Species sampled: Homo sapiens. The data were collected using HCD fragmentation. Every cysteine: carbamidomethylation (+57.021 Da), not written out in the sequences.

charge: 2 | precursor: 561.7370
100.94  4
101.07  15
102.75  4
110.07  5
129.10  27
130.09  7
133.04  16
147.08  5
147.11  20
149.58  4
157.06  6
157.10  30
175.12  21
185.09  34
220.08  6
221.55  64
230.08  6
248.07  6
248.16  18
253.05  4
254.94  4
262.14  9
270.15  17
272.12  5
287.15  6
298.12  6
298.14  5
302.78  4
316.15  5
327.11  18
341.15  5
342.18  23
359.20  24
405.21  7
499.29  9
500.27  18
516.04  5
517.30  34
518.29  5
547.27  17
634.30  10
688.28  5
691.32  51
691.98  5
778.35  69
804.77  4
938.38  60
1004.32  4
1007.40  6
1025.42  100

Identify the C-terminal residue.
Residue: arginine (R).

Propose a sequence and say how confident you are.
#1 PSCSGSGMPSR - 0.99

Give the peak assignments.
C(cam) immonium: 133.04
a2: 157.10
y1: 175.12
b2: 185.09
int SC-CO: 220.08
int SC: 248.07
b3-H2O: 327.11
y3-NH3: 342.18
y3: 359.20
y5: 547.27
y6: 634.30
y7: 691.32
y8: 778.35
y9: 938.38
y10-H2O: 1007.40
y10: 1025.42

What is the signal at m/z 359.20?
m/z 359.20: y3, the last 3 residues (PSR), charge 1+.

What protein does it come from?
28S rRNA (cytosine-C(5))-methyltransferase (NSUN5, Q96P11), residues 306 to 316; number of other genes with the same peptide: 2.

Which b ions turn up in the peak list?
b2.